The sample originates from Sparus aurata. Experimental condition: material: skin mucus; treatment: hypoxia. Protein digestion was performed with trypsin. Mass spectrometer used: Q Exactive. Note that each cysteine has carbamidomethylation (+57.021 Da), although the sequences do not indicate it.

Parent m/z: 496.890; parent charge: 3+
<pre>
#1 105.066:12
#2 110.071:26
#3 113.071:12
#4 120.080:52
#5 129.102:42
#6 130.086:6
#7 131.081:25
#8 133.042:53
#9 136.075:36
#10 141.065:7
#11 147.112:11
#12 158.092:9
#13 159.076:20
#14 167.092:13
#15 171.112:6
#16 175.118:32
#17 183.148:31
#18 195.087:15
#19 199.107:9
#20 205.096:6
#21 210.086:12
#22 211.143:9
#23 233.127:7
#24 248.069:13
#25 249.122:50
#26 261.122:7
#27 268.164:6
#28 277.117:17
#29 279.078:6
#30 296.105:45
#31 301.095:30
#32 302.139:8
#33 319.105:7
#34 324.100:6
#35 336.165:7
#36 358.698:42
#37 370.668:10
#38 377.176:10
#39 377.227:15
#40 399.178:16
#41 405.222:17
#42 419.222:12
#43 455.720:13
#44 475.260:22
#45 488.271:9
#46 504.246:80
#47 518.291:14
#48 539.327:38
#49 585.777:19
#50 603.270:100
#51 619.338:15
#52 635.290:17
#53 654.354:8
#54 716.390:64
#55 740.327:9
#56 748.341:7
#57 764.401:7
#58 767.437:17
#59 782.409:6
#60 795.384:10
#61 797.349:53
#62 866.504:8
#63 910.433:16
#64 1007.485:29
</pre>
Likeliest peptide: ASCYPIGHPESDR [confident, 99%]
Mods: only the fixed ones
Order taken from the database: A1-S2, P9-E10, S11-D12
Peak annotations: 110.07 (imm. H); 131.08 (a2); 133.04 (imm. C(cam)); 136.08 (imm. Y); 141.07 (b2-H2O); 158.09 (y1-NH3); 159.08 (b2); 167.09 (int. GH-CO); 171.11 (int. IG); 175.12 (y1); 183.15 (int. PI-CO); 195.09 (int. GH); 211.14 (int. PI); 233.13 (int. YP-CO); 248.07 (int. SC); 261.12 (int. YP); 268.16 (int. PIG); 296.11 (int. CY-CO); 301.10 (b3-H2O); 302.14 (y5++); 319.11 (b3); 324.10 (int. CY); 370.67 (y6++); 377.18 (y3); 399.18 (y7++); 405.22 (int. PIGH); 455.72 (y8++); 504.25 (y9++); 585.78 (y10++); 603.27 (y5); 740.33 (y6); 797.35 (y7); 910.43 (y8); 1007.49 (y9)